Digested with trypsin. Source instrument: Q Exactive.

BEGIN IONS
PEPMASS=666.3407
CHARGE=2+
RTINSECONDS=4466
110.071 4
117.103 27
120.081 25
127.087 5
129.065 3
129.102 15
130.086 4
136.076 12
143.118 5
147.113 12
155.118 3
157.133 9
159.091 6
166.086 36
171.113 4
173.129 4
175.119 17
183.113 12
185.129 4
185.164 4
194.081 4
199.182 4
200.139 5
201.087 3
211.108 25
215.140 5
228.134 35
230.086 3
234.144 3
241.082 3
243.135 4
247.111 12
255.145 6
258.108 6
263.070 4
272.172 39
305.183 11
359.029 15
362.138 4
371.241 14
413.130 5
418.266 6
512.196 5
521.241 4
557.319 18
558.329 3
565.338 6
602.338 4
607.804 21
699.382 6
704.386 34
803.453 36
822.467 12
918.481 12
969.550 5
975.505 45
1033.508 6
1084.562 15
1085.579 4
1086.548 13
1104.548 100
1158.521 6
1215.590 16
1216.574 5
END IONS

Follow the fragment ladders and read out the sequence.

The precursor ion at m/z 666.3407 carries charge 2+, so its neutral mass is 1330.667 Da.

y ladder, read from the C-terminal end, beginning with water plus a proton (19.018):
y1 175.119: +156.101 = R
y2 272.172: +97.053 = P
y3 371.241: +99.069 = V
y4 557.319: +186.078 = W
y5 704.386: +147.067 = F
y6 803.453: +99.067 = V
y7 918.481: +115.028 = D
y8 975.505: +57.024 = G
y9 1104.548: +129.043 = E
From the last y ion to the whole peptide (MH+): 227.13 = a gap consistent with A + R, or L/I + N, or Q + V

These steps get as far as {227.13}EGDVFWVPR, leaving the gaps open.

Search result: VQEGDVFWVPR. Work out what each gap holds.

VQ weighs 227.127, for the gap of 227.13.
Calculated mass 1330.667 Da; observed 1330.667 Da.

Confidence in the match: confident
Fragment annotation:
y1	175.119
y2	272.172
y3	371.241
y4	557.319
y5	704.386
y6	803.453
y7	918.481
y8	975.505
y9	1104.548
b2	228.134
y2-NH3	255.145
y10-H2O++	607.804
b2-NH3	211.108
b5-NH3	512.196
a2	200.139
int. QE	258.108
immonium F	120.081
immonium W	159.091